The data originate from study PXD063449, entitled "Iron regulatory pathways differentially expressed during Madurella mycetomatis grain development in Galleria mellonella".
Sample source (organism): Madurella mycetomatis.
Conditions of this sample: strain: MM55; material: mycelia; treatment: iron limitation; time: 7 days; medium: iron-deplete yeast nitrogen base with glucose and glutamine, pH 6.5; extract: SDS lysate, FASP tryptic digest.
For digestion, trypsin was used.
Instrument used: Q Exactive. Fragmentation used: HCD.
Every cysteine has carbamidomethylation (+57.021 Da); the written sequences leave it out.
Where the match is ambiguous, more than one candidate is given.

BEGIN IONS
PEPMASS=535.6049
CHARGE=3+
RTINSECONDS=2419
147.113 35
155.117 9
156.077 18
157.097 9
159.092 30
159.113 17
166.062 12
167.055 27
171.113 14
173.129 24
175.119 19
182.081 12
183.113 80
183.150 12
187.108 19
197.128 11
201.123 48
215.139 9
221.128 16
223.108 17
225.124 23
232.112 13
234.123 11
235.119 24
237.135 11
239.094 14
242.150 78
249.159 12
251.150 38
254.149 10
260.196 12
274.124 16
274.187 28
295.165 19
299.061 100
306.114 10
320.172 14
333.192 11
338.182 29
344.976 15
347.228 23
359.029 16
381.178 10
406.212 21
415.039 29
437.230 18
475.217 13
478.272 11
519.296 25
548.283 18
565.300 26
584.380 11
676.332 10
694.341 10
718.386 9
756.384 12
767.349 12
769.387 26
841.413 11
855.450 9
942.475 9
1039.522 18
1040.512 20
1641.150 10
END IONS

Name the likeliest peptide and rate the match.
EVTVHPTFESMSLK 0.99

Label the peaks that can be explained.
ion	m/z
a2+	201.12
y1+	147.11
y5+	565.30
y3+	347.23
b9+	1040.51
y9+	1039.52
b5-H2O+	548.28
y2+	260.20
y4+	478.27
y7+	841.41
y6+	694.34
y6-H2O+	676.33
y8+	942.48

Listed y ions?
y1, y2, y3, y4, y5, y6, y7, y8 and y9.